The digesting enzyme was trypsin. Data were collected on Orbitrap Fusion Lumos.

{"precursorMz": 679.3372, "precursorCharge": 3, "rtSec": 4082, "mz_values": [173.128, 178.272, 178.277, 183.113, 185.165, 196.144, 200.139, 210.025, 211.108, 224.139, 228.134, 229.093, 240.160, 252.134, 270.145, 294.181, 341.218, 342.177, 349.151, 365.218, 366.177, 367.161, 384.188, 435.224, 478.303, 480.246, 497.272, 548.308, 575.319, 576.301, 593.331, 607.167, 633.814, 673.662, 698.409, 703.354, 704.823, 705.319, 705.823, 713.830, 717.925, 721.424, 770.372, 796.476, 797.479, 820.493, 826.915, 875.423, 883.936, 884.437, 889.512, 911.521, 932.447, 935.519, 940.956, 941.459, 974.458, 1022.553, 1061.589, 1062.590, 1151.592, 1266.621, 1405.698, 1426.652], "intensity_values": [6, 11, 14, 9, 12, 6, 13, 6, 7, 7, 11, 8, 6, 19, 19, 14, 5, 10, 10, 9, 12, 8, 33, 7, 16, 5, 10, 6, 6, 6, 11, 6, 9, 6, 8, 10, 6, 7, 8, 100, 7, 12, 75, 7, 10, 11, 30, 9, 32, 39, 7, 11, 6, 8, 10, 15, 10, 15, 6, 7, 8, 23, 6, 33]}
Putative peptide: [Acetyl]-LNNLIC[Carbamidomethyl]DESDVKDLAFK (possible)
Neutral mass: 2034.990 Da
Interpreted peaks:
y12^2 713.830
y15^2 M+1 884.437
y12 1426.652
b3 384.188
y15^2 883.936
y14^2 826.915
y11 1266.621
b2-18 252.134
b2 270.145
y4 478.303
y16^2 M+1 941.459
y9 1022.553
y2 294.181
int NL-28 200.139
y6 721.424
b3-18 366.177
y7 820.493
int NL 228.134
y5 593.331
b4 497.272
y16^2 940.956
int NNL 342.177
y11^2 633.814
y15-17^2 875.423
y3 365.218
y3^2 183.113
y8 935.519
y10 1151.592
y12-17^2 M+1 705.823
int NN 229.093
b3-17 367.161
y12-17^2 705.319
y16-17^2 932.447
y5-18 575.319
y12-18^2 704.823
y10^2 576.301
p-17^3 673.662
int NLI 341.218
b4-17 480.246